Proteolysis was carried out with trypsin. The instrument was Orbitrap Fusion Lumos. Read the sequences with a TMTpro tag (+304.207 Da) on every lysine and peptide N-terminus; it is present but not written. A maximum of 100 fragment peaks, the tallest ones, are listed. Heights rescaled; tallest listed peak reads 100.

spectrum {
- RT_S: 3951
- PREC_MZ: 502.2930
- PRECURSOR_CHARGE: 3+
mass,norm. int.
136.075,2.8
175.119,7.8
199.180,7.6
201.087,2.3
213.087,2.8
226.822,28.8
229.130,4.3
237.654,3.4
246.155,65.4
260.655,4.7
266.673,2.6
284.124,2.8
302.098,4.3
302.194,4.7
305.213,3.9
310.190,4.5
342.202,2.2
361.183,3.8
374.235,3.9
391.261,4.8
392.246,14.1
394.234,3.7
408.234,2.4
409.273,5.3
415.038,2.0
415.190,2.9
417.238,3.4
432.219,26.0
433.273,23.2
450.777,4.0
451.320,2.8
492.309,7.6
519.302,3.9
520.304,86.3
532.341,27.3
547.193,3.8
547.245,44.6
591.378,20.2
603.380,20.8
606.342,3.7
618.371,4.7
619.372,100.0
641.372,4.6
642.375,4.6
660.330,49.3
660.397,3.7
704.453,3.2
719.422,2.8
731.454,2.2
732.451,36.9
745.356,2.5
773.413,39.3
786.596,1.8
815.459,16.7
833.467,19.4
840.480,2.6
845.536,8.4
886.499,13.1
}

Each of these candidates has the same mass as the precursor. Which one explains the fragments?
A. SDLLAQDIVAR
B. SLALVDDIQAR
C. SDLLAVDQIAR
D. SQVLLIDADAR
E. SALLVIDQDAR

D, which is SQVLLIDADAR. How many b and y ions does each candidate match? 3 for A, 3 for B, 3 for C, 13 for D and 4 for E.

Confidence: very strong
Annotated peaks: 175.119 -> y1 | 229.130 -> y2-NH3 | 246.155 -> y2 | 302.098 -> internal-DAD | 305.213 -> whole tag | 342.202 -> internal-LID | 361.183 -> y3 | 392.246 -> b1 | 415.190 -> y4-NH3 | 432.219 -> y4 | 492.309 -> a2 | 520.304 -> b2 | 547.245 -> y5 | 591.378 -> a3 | 619.372 -> b3 | 660.330 -> y6 | 732.451 -> b4 | 773.413 -> y7 | 845.536 -> b5 | 886.499 -> y8